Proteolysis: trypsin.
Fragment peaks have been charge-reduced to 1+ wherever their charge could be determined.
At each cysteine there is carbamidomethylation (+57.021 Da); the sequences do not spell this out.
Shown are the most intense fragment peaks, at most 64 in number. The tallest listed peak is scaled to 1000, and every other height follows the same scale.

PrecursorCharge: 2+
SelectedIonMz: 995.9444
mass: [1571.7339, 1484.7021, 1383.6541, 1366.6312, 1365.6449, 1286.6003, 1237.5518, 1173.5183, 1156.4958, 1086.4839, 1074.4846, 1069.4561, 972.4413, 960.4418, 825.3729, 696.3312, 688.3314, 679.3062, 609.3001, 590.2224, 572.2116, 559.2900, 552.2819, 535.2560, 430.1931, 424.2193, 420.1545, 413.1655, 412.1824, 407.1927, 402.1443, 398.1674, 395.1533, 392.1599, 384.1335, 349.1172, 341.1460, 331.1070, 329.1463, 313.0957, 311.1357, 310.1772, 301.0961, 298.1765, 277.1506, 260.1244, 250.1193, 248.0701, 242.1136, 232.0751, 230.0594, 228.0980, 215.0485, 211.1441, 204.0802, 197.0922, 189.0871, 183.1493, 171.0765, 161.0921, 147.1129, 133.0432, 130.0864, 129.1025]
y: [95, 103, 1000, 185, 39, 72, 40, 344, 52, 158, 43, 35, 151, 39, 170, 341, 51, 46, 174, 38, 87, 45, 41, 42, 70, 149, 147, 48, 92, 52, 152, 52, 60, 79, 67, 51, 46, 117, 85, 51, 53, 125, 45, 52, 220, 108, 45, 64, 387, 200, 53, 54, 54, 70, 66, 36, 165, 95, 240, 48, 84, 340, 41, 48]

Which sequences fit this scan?
STACSTPLSNFESGQNYK
Confidence in the match: 99%

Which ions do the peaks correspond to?
y12 = 1383.6541 | b3-18 = 242.1136 | y10 = 1173.5183 | y6 = 696.3312 | imm(C(cam)) = 133.0432 | b2-18 = 171.0765 | int AC = 232.0751 | y12-17 = 1366.6312 | y5 = 609.3001 | y7 = 825.3729 | b2 = 189.0871 | y9 = 1086.4839 | b4-18 = 402.1443 | y8 = 972.4413 | y3 = 424.2193 | b4 = 420.1545 | y2 = 310.1772 | int CST-18 = 331.1070 | b3 = 260.1244 | y13 = 1484.7021 | y14 = 1571.7339 | int PL-28 = 183.1493 | y1 = 147.1129 | a4 = 392.1599 | y11 = 1286.6003 | int PL = 211.1441 | int AC-28 = 204.0802 | int CS = 248.0701 | int CS-18 = 230.0594 | y10-17 = 1156.4958 | int PLS = 298.1765 | y3-17 = 407.1927 | int CST = 349.1172 | int PLSNFE = 688.3314 | a2 = 161.0921 | y1-18 = 129.1025 | y6-17 = 679.3062 | int PLSNF = 559.2900 | y4-17 = 535.2560 | y1-17 = 130.0864 | y4 = 552.2819 | y12-18 = 1365.6449 | b6-18 = 590.2224 | y9-17 = 1069.4561